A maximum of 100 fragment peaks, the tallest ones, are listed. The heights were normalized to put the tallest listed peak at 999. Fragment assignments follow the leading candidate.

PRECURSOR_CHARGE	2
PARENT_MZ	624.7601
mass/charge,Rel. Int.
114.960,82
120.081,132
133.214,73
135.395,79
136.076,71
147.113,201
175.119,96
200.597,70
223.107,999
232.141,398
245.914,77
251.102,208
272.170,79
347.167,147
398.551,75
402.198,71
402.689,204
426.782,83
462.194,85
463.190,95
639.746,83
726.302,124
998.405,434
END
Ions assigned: 175.12: y1+ +R; 232.14: y2+ +G; 347.17: y3+ +N[Deamidated]; 462.19: y4+ +D; 726.30: y6+ +TY; 251.10: b2+ +SY; 223.11: a2+; 136.08: imm. Y
Match: SYGSQTYDN[Deamidated]GR
Posterior probability: 99%
Modified residues: deamidation on N9; Formula: C51H73N15O22; Monoisotopic mass: 1247.5055 Da; Share of listed intensity explained: 54%; Backbone bonds with an ion: 6 of 10; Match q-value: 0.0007; From protein: beta-N-acetylhexosaminidase (SAMN05444388_102381, A0A1M5J4G6); Position in protein: 626-636; Protein's organism: Flavobacterium johnsoniae; Measured neutral mass: 1247.506 Da; Order not fixed by the main ion series: S1-Y2, G3-Q5, T6-Y7

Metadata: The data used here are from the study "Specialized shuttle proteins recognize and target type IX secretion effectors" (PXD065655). Sample species: Flavobacterium johnsoniae. Sample conditions: strain: CJ1827 (streptomycin-resistant derivative of ATCC 17061); material: cell lysate; medium: Casitone Yeast Extract (CYE); extract: anti-GFP co-immunoprecipitation after DSSO cross-linking. For digestion, trypsin was used. The spectra were recorded on Q Exactive Plus. The software merged each recognised isotope cluster into one peak at charge 1.